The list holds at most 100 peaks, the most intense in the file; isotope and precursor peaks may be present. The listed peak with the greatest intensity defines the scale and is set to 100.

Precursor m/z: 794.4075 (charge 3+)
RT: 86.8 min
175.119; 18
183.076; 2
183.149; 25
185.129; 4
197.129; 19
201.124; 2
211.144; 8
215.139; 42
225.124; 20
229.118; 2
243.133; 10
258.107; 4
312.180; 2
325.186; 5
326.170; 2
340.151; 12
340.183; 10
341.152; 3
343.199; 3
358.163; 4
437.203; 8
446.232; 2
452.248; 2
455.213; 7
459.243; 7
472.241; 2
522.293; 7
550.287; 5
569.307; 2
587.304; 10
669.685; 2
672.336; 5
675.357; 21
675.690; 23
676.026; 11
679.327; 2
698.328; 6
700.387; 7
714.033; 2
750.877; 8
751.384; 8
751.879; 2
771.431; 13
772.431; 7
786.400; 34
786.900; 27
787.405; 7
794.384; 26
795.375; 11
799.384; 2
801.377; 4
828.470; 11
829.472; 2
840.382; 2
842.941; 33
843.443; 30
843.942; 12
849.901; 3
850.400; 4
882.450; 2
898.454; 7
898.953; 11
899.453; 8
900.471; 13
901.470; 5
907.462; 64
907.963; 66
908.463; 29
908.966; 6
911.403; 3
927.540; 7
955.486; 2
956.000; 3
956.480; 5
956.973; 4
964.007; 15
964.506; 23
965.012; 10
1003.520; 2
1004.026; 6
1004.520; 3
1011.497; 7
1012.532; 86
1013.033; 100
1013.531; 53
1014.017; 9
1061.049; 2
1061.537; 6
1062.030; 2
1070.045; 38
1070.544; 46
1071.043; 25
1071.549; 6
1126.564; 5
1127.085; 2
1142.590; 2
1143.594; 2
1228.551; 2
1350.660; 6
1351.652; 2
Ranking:
1. ELDPIEIASRDEIEALQFHR, 0.99
Molecular formula: C104H165N29O35; Mass error: -0.7 ppm; Bond coverage: 15 of 19; From protein: Phenylacetate-coenzyme A ligase (Pden_4801, A1BBG8); Location: 10-29; Organism: Paracoccus denitrificans; Order taken from the database: E1-L2, S9-D11, E12-I13
Peak annotations:
- 1013.033: y17^2 13C
- 1012.532: y17^2
- 907.963: y15^2 13C
- 907.462: y15^2
- 1013.531: y17^2 13C2
- 1070.544: y18^2 13C
- 215.139: a2
- 1070.045: y18^2
- 786.400: y13^2
- 842.941: y14^2
- 843.443: y14^2 13C
- 908.463: y15^2 13C2
- 786.900: y13^2 13C
- 1071.043: y18^2 13C2
- 183.149: int PI-28
- 675.690: y17^3 13C
- 964.506: y16^2 13C
- 675.357: y17^3
- 225.124: b2-18
- 175.119: y1
- 964.007: y16^2
- 771.431: y6
- 900.471: y7
- 340.151: b3-18
- 843.942: y14^2 13C2
- 676.026: y17^3 13C2
- 898.953: y15-17^2
- 243.133: b2
- 587.304: y4
- 965.012: y16^2 13C2
- 437.203: b4-18
- 751.384: y12^2 13C
- 750.877: y12^2
- 211.144: int PI
- 899.453: y15-17^2 13C
- 787.405: y13^2 13C2
- 455.213: b4
- 459.243: y3
- 700.387: y5
- 772.431: y6 13C
- 898.454: y15-18^2
- 1071.549: y18^2 13C3
- 1004.026: y17-17^2
- 1061.537: y18-17^2
- 1350.660: b12-18
- 908.966: y15^2 13C3
- 901.470: y7 13C
- 550.287: b5-18
- 185.129: int IA
- 358.163: b3
- 1004.520: y17-17^2 13C
- 341.152: b3-18 13C
- 955.486: y16-17^2
- 882.450: y7-18
- 1061.049: y18-18^2
- 679.327: b6-18
- 201.124: int LD-28
- 229.118: int LD
- 1003.520: y17-18^2
- 751.879: y12^2 13C2
- 326.170: int LDP
- 1351.652: b12-18 13C
- 1143.594: y9 13C
- 312.180: y2
- 1062.030: y18-17^2 13C
- 1142.590: y9

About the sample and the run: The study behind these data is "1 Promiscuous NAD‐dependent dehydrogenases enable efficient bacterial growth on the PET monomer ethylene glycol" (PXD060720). Origin (species): Paracoccus denitrificans SD1. The proteins had been digested by trypsin. The instrument was Orbitrap Exploris 480, and the fragmentation method was HCD.